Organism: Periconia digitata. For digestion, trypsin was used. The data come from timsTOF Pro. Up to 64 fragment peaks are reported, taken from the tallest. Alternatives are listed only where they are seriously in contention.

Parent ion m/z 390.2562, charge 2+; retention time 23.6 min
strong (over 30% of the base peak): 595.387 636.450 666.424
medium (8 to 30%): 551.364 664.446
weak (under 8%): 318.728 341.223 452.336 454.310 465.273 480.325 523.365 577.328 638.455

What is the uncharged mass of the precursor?
With 1.00728 as the proton mass, (m/z − 1.00728) × 2 = 778.498 Da.

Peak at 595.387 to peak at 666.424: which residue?
The gap is 71.037, which matches alanine (A), residue mass 71.037.

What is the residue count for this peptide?
The peptide has 7 residues.

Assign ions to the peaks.
595.387 y5+, 666.424 y6+, 454.310 b4+, 551.364 b5+, 664.446 b6+, 523.365 a5+, 636.450 a6+, 480.325 int LRPI

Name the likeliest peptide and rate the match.
IALRPIP
Probability: 99%